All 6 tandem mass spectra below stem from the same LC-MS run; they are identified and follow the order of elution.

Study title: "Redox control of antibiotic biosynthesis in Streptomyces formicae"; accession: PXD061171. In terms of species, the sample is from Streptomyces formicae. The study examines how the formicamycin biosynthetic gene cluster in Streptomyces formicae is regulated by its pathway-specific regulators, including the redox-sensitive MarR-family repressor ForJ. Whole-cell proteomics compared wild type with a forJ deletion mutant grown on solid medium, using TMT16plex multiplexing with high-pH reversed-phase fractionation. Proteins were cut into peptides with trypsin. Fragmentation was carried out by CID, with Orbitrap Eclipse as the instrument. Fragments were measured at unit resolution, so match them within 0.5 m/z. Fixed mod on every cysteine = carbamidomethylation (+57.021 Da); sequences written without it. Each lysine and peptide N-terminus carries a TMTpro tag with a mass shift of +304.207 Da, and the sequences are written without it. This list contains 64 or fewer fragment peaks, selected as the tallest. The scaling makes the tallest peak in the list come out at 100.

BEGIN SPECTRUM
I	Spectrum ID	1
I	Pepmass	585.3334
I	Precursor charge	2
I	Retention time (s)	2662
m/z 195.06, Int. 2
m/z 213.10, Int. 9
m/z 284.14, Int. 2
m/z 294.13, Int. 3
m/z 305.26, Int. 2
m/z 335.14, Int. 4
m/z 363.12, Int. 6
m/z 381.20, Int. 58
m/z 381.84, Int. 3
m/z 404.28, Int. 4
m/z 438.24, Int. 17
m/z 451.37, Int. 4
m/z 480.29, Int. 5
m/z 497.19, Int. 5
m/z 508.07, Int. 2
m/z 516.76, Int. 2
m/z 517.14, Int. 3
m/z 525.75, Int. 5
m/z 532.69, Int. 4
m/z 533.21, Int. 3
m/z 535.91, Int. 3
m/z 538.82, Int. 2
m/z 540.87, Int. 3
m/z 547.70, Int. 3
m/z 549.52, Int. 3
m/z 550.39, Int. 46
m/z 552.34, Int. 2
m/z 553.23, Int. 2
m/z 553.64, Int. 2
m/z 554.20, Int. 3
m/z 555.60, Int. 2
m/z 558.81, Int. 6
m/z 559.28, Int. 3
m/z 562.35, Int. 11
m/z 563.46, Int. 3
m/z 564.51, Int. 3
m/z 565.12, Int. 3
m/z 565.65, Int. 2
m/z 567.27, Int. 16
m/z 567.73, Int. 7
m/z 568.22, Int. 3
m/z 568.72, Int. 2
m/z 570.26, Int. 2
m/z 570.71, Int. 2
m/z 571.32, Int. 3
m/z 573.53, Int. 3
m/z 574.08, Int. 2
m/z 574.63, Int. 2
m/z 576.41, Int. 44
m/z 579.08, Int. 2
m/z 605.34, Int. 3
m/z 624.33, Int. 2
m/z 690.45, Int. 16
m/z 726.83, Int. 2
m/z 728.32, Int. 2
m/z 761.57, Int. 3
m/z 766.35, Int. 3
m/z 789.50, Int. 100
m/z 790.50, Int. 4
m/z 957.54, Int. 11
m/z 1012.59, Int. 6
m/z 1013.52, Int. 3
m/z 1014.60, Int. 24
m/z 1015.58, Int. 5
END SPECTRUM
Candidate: VSAQVPAGH
How sure: confident
Precursor mass error: -0.2 ppm; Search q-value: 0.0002; Measured neutral mass: 1168.652 Da
Matched peaks:
* 789.50 = b5
* 381.20 = y4
* 576.41 = prec-H2O²⁺
* 1014.60 = b8
* 690.45 = b4
* 957.54 = b7
* 562.35 = b3
* 213.10 = y2
* 1015.58 = b8 M+1
* 480.29 = y5
* 404.28 = b1
* 790.50 = b5 M+1
* 766.35 = y8
* 563.46 = b3 M+1
* 284.14 = y3
* 195.06 = y2-H2O

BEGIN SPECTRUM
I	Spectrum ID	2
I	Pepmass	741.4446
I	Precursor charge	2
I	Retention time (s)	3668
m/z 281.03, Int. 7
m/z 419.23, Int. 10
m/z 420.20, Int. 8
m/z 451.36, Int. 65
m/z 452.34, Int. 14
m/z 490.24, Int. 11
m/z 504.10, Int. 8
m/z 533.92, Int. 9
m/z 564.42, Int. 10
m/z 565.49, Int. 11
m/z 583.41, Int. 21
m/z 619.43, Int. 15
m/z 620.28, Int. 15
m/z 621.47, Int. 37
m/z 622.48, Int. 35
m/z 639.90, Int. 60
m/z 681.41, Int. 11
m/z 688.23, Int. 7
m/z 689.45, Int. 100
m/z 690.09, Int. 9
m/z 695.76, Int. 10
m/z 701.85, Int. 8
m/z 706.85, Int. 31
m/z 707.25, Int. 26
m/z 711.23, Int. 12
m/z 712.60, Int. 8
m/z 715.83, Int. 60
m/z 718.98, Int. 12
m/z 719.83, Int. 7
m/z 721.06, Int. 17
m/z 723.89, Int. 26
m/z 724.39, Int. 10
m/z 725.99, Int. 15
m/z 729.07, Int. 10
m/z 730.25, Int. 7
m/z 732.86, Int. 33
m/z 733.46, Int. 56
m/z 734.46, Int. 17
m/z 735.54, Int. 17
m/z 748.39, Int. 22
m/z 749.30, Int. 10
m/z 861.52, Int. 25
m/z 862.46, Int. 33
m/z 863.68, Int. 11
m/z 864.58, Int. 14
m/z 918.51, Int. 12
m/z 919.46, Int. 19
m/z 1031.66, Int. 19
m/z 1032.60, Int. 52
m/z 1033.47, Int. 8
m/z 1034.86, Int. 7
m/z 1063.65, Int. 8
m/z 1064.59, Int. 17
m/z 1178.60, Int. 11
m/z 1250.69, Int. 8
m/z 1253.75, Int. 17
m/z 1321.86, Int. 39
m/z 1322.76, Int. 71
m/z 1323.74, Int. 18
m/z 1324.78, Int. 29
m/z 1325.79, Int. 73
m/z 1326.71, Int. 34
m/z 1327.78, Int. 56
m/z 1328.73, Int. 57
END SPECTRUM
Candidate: NAEEIGIK
How sure: probable
Precursor mass error: +0.0 ppm; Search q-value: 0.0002; Measured neutral mass: 1480.875 Da
Matched peaks:
* 451.36 = y1
* 621.47 = y3
* 732.86 = prec-H2O²⁺
* 861.52 = b5
* 748.39 = b4
* 1031.66 = b7
* 619.43 = b3
* 452.34 = y1 M+1
* 918.51 = b6
* 490.24 = b2
* 749.30 = b4 M+1
* 564.42 = y2
* 419.23 = b1
* 1063.65 = y7

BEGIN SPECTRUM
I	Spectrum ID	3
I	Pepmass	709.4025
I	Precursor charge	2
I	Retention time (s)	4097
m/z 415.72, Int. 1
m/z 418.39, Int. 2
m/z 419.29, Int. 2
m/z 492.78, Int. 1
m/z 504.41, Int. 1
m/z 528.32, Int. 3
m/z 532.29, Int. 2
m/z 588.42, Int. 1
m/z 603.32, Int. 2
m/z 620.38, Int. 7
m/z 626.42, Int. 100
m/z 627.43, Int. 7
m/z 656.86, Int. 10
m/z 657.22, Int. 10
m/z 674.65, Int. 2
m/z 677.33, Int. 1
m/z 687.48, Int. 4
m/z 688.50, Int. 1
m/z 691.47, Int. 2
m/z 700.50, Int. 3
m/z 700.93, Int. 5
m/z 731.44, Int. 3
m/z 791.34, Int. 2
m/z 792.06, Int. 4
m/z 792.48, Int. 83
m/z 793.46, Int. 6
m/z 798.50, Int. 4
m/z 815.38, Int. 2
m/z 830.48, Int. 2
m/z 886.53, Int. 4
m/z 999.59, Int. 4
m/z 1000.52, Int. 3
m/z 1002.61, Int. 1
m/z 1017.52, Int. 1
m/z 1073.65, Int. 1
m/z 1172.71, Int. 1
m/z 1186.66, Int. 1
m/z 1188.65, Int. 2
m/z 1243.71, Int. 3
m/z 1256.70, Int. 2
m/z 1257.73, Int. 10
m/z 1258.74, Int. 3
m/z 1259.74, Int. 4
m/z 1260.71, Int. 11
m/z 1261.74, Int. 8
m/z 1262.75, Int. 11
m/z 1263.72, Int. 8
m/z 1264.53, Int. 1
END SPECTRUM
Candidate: LSDGDPGALIR
How sure: confident
Precursor mass error: +0.5 ppm; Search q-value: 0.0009; Measured neutral mass: 1416.790 Da
Matched peaks:
* 626.42 = y6
* 792.48 = b5
* 620.38 = b3
* 627.43 = y6 M+1
* 793.46 = b5 M+1
* 798.50 = y8
* 999.59 = b8-H2O
* 1243.71 = b10
* 700.50 = prec-H2O²⁺
* 418.39 = b1
* 603.32 = b3-NH3
* 1017.52 = b8

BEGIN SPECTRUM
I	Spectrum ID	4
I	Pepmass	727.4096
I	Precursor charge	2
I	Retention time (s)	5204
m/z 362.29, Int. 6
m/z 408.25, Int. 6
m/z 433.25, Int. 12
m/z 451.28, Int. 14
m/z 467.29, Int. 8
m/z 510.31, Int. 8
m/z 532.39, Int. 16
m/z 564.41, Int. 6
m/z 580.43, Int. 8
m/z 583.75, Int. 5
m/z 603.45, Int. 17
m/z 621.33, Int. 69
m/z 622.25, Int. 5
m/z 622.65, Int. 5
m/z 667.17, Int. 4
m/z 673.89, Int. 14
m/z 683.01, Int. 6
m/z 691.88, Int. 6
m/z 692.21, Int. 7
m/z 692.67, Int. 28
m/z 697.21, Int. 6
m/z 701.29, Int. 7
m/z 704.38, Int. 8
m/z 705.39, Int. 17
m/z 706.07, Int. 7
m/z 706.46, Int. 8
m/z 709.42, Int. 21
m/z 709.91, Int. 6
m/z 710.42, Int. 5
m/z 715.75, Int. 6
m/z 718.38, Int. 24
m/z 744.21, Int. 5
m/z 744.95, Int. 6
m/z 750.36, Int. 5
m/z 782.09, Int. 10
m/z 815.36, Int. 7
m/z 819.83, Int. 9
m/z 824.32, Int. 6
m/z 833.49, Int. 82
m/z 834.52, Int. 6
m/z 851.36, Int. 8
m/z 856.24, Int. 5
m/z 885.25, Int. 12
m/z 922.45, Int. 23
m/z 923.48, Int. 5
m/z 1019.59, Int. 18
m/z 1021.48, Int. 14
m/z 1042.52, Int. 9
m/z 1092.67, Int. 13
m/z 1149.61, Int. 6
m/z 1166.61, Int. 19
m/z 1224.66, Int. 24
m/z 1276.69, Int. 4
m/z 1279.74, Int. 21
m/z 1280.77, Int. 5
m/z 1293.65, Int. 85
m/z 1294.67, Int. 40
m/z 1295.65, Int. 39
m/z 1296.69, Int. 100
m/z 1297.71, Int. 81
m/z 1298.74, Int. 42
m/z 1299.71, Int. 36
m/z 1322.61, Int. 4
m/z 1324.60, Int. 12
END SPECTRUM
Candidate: GAVATEWFLR
How sure: confident
Precursor mass error: -0.2 ppm; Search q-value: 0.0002; Measured neutral mass: 1452.805 Da
Matched peaks:
* 833.49 = b6
* 621.33 = y4
* 718.38 = prec-H2O²⁺
* 922.45 = y7
* 1279.74 = b9
* 1166.61 = b8
* 1019.59 = b7
* 603.45 = b4
* 532.39 = b3
* 1021.48 = y8
* 1092.67 = y9
* 433.25 = b2
* 704.38 = b5
* 851.36 = y6
* 1149.61 = b8-NH3
* 362.29 = b1
* 1280.77 = b9 M+1
* 622.25 = y4 M+1
* 923.48 = y7 M+1
* 750.36 = y5

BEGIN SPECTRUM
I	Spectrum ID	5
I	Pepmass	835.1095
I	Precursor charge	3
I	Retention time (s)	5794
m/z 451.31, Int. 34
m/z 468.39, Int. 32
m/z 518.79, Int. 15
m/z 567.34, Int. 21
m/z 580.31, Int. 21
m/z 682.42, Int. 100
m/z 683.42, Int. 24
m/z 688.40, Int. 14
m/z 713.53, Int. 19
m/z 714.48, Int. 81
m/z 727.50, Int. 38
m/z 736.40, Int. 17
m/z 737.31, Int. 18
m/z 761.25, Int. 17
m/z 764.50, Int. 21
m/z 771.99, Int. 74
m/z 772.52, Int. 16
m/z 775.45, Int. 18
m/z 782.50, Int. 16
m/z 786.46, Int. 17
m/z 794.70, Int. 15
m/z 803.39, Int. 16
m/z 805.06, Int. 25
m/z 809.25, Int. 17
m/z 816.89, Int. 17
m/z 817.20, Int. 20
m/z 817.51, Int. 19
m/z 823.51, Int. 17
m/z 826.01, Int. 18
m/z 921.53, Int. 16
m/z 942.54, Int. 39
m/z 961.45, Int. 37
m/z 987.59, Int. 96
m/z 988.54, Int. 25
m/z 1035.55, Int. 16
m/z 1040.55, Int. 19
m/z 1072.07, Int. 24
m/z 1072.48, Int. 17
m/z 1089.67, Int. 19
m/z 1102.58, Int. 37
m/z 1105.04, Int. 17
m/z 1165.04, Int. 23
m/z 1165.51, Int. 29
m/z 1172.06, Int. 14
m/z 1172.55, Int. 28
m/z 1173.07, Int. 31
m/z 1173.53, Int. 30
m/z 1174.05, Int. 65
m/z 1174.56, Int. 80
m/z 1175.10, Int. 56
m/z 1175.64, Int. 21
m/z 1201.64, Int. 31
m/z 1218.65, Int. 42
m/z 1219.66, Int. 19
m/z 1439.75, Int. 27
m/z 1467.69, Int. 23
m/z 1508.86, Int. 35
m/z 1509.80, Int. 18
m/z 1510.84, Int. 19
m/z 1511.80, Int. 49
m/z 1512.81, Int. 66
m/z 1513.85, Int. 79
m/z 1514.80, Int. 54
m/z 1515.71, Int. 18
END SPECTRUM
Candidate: ELGKPFFDWLGEDADR
How sure: probable
Precursor mass error: +1.1 ppm; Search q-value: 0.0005; Measured neutral mass: 2502.307 Da
Matched peaks:
* 714.48 = b7²⁺
* 771.99 = b8²⁺
* 961.45 = y8
* 1165.51 = b15²⁺
* 1072.07 = b13²⁺
* 1467.69 = y12
* 567.34 = b5²⁺
* 775.45 = y7
* 1035.55 = y15²⁺
* 921.53 = b10²⁺
* 518.79 = b4²⁺

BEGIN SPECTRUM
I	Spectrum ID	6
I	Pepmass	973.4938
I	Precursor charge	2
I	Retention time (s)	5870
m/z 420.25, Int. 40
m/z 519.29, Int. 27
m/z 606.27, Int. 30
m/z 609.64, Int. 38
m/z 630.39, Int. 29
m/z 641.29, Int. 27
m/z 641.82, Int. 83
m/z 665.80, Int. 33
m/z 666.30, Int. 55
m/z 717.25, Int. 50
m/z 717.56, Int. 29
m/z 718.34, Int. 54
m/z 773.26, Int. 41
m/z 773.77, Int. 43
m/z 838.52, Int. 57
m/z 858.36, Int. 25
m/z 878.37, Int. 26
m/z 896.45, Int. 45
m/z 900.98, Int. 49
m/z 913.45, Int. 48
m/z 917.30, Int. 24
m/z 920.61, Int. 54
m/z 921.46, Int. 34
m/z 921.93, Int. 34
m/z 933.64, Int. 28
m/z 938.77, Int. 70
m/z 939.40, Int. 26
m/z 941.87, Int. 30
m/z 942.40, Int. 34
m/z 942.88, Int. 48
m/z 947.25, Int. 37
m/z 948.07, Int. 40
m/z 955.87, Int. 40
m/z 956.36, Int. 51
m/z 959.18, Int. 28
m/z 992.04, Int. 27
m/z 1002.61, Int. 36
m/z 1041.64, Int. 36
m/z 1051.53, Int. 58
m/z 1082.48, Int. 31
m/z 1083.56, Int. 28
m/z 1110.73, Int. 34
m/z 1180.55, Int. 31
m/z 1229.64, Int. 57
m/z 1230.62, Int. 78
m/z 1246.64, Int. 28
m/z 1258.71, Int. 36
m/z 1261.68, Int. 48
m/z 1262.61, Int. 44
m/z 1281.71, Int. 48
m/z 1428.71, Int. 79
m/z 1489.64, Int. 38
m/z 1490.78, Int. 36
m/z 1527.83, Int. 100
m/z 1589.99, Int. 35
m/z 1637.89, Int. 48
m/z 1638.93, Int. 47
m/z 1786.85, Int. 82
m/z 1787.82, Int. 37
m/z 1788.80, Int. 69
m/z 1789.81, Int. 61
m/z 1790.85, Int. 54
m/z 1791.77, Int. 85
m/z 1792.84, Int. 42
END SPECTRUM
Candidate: DVFTEWFPANPYR
How sure: probable
Precursor mass error: +1.8 ppm; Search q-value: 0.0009; Measured neutral mass: 1944.973 Da
Matched peaks:
* 1229.64 = b7
* 666.30 = b3
* 717.25 = y6
* 896.45 = b5
* 420.25 = b1
* 1082.48 = b6
* 519.29 = b2
* 641.29 = y10²⁺
* 878.37 = b5-H2O